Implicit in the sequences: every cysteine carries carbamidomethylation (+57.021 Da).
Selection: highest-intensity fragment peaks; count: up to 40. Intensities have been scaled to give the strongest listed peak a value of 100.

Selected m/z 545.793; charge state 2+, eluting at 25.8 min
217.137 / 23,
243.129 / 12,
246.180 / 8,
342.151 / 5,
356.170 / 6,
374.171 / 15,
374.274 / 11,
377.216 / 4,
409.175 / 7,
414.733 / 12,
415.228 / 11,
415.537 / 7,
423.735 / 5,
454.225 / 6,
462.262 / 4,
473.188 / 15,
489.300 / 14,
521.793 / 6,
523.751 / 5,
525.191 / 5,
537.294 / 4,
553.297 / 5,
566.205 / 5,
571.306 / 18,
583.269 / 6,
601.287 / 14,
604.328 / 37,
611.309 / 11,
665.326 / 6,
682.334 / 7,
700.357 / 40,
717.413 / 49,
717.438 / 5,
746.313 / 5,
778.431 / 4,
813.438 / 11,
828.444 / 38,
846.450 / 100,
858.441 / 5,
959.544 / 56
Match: MIELDDKVK, probability 99%
Mods: none
Calculated monoisotopic mass: 1089.5740 Da
Matched intensity: 64%
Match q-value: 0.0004
Protein's organism: Caulobacter vibrioides
Peaks accounted for: a2 = 217.137 | y2 = 246.180 | b3-H2O = 356.170 | b3 = 374.171 | y3 = 374.274 | y7-H2O++ = 414.733 | y7++ = 423.735 | int(ELDD) = 473.188 | y4 = 489.300 | y5 = 604.328 | y6 = 717.413 | y7-H2O = 828.444 | y7 = 846.450 | y8 = 959.544

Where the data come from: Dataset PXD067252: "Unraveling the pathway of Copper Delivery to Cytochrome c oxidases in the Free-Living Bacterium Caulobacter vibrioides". Source organism: Caulobacter vibrioides NA1000. Conditions of this sample: strain: NA1000; material: whole cells. The digest was prepared with trypsin. Instrument for these spectra: timsTOF Pro.